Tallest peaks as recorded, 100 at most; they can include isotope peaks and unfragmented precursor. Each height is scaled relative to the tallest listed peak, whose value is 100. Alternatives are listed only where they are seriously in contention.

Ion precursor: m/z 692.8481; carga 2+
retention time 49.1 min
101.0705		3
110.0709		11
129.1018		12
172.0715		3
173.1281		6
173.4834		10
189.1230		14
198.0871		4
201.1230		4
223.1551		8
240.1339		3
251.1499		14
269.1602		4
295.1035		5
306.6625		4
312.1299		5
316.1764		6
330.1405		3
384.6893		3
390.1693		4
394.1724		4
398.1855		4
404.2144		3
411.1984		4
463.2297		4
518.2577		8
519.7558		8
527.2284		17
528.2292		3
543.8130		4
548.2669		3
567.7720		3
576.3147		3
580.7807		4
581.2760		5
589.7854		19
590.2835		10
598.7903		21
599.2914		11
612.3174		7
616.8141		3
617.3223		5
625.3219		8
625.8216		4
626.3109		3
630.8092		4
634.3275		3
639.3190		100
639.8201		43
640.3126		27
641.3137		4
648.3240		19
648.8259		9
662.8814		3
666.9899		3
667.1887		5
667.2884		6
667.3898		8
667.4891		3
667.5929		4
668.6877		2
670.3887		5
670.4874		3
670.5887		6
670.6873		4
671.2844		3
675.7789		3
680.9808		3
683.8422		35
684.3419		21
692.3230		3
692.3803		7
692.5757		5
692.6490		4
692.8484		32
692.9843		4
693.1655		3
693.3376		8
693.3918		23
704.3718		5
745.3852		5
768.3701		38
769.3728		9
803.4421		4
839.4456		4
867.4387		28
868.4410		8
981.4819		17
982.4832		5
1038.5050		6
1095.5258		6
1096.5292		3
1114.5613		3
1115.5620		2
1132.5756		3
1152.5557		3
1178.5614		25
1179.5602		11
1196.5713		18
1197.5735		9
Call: HLM[Oxidation]EIQVNGGTVA, 0.99
Elemental formula: C58H97N17O20S
Mass error: -0.0 ppm
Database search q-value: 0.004
Source protein: Large ribosomal subunit protein uL3 (RPL3, P39023)
Species: Homo sapiens
Measured neutral mass: 1383.682 Da
Order not fixed by the main ion series: H1-L2
Ion assignments: 189.1230 (y2), 404.2144 (y5), 518.2577 (y6), 617.3223 (y7), 745.3852 (y8), 251.1499 (b2), 398.1855 (b3), 527.2284 (b4), 640.3126 (b5), 768.3701 (b6), 384.6893 (b6²⁺), 867.4387 (b7), 981.4819 (b8), 1038.5050 (b9), 519.7558 (b9²⁺), 1095.5258 (b10), 548.2669 (b10²⁺), 1196.5713 (b11), 598.7903 (b11²⁺), 648.3240 (b12²⁺), 463.2297 (b4-CH4SO), 576.3147 (b5-CH4SO), 704.3718 (b6-CH4SO), 803.4421 (b7-CH4SO), 1132.5756 (b11-CH4SO), 1178.5614 (b11-H2O), 589.7854 (b11-H2O²⁺), 639.3190 (b12-H2O²⁺), 223.1551 (a2), 612.3174 (a5), 839.4456 (a7), 683.8422 (prec-H2O²⁺), 692.8484 (prec²⁺), 172.0715 (internal NG), 173.1281 (internal TV-CO), 201.1230 (internal TV), 330.1405 (internal NGGT), 390.1693 (internal LM[Oxidation]E), 101.0705 (immonium Q), 110.0709 (immonium H), 528.2292 (b4 M+1), 590.2835 (b11-H2O²⁺ M+1), 599.2914 (b11²⁺ M+1), 639.8201 (b12-H2O²⁺ M+1), 641.3137 (b5 M+1), 648.8259 (b12²⁺ M+1), 684.3419 (prec-H2O²⁺ M+1), 769.3728 (b6 M+1), 868.4410 (b7 M+1), 982.4832 (b8 M+1), 1096.5292 (b10 M+1), 1179.5602 (b11-H2O M+1), 1197.5735 (b11 M+1)

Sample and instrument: The sample derives from Homo sapiens. Recorded for this sample: run type: fraction series; strain: SK-N-MC expressing HLA-A*02:01; material: cells; health: Ewing sarcoma; treatment: interferon gamma; dose: 100 IU/mL; time: 24 h; extract: HLA class I peptides (bb7.2 immunoprecipitation); fraction: 9. Protease: none. Spectra from Orbitrap Fusion, fragmentation method HCD.